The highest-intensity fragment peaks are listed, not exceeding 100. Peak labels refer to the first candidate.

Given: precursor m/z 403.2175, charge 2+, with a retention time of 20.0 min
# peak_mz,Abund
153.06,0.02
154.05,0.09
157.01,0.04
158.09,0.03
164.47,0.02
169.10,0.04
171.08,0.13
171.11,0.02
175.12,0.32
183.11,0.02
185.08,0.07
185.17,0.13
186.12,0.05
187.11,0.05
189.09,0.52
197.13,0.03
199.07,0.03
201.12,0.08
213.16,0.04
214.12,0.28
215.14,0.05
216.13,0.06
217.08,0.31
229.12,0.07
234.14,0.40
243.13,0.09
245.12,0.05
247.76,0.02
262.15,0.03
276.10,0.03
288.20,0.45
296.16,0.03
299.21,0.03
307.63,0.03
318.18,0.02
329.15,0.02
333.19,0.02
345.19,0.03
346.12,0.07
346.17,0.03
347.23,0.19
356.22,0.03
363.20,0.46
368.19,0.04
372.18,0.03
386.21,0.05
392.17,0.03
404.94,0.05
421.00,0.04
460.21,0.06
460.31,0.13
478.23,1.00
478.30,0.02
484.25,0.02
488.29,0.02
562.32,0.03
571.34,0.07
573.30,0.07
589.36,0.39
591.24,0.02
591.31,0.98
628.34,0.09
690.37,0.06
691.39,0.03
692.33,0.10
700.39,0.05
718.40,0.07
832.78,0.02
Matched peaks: [(234.14, "y(2)"), (347.23, "y(3)"), (460.31, "y(4)"), (589.36, "y(5)"), (718.40, "y(6)"), (217.08, "b(2)"), (346.12, "b(3)"), (216.13, "y(2)-H2O"), (571.34, "y(5)-H2O"), (700.39, "y(6)-H2O"), (199.07, "b(2)-H2O"), (189.09, "a(2)"), (356.22, "internal-EII"), (372.18, "internal-EEI")]
Top hit: SEEIISK (prob. 95%)
Cleavages seen: 5 of 6; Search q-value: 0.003; Protein match: Aminomethyltransferase (gcvT, O67441); Location: 149-155; Taxon: Aquifex aeolicus; Observed mass: 804.420 Da; Order taken from the database: S6-K7
Likely co-fragmented peptide: GGVIDTSR (2+, m/z 402.71): y(1) 175.12, b(3) 214.12, y(2) 262.15, y(3) 363.20, y(4) 478.23, y(5) 591.31, y(6) 690.37

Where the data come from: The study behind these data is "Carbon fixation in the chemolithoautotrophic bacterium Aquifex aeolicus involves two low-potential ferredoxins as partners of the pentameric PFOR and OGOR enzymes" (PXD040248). Organism of origin: Aquifex aeolicus. Recorded for this sample: strain: VF5; material: cells; medium: SME mineral medium with H2/CO2 and thiosulfate; time: late exponential phase; extract: soluble fraction. Digest: trypsin. The spectra come from Q Exactive, and fragmentation was by HCD.